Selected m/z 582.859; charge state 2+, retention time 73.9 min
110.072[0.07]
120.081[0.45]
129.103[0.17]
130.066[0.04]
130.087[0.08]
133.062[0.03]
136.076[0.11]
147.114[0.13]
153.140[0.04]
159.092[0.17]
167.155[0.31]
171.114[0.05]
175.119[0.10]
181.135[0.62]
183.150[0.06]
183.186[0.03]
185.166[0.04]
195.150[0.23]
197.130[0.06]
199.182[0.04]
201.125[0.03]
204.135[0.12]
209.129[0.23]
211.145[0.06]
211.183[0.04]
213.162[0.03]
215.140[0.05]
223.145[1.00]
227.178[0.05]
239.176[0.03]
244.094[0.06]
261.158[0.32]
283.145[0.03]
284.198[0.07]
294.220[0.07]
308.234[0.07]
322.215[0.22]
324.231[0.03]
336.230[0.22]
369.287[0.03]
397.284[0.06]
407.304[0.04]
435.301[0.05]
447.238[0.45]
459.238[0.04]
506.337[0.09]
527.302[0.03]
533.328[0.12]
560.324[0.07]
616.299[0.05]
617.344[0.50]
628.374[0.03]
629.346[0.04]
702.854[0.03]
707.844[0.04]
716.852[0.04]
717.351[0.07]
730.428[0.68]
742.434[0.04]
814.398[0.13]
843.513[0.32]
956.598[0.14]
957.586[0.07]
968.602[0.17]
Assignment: VPLILS[Dehydrated]IWGGK
ID confidence: high
Mods: dehydration on S6
Chemical formula: C58H93N13O12
Calculated monoisotopic mass: 1163.7067 Da
Bond coverage: 9 of 10
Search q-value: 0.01
Protein: Ribulose bisphosphate carboxylase/oxygenase activase, chloroplastic (A0A144KR50)
Residues: 151-161
Residues the ladder does not order: none
Peak annotations:
110.072[0.07] <unassigned>
120.081[0.45] <unassigned>
129.103[0.17] <y1-18>
130.066[0.04] <unassigned>
130.087[0.08] <y1-17>
133.062[0.03] <unassigned>
136.076[0.11] <unassigned>
147.114[0.13] <y1>
153.140[0.04] <unassigned>
159.092[0.17] <immonium W>
167.155[0.31] <unassigned>
171.114[0.05] <unassigned>
175.119[0.10] <unassigned>
181.135[0.62] <unassigned>
183.150[0.06] <unassigned>
183.186[0.03] <unassigned>
185.166[0.04] <unassigned>
195.150[0.23] <unassigned>
197.130[0.06] <b2>
199.182[0.04] <unassigned>
201.125[0.03] <unassigned>
204.135[0.12] <y2>
209.129[0.23] <unassigned>
211.145[0.06] <unassigned>
211.183[0.04] <unassigned>
213.162[0.03] <unassigned>
215.140[0.05] <unassigned>
223.145[1.00] <unassigned>
227.178[0.05] <unassigned>
239.176[0.03] <unassigned>
244.094[0.06] <unassigned>
261.158[0.32] <y3>
283.145[0.03] <unassigned>
284.198[0.07] <unassigned>
294.220[0.07] <unassigned>
308.234[0.07] <unassigned>
322.215[0.22] <unassigned>
324.231[0.03] <int. PLI>
336.230[0.22] <unassigned>
369.287[0.03] <unassigned>
397.284[0.06] <unassigned>
407.304[0.04] <unassigned>
435.301[0.05] <unassigned>
447.238[0.45] <y4>
459.238[0.04] <unassigned>
506.337[0.09] <int. PLILS[Dehydrated]>
527.302[0.03] <unassigned>
533.328[0.12] <y10^2>
560.324[0.07] <y5>
616.299[0.05] <unassigned>
617.344[0.50] <unassigned>
628.374[0.03] <unassigned>
629.346[0.04] <y6>
702.854[0.03] <unassigned>
707.844[0.04] <unassigned>
716.852[0.04] <unassigned>
717.351[0.07] <unassigned>
730.428[0.68] <unassigned>
742.434[0.04] <y7>
814.398[0.13] <unassigned>
843.513[0.32] <unassigned>
956.598[0.14] <unassigned>
957.586[0.07] <unassigned>
968.602[0.17] <y9>

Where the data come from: The sample was digested using trypsin. Fragmentation type: HCD.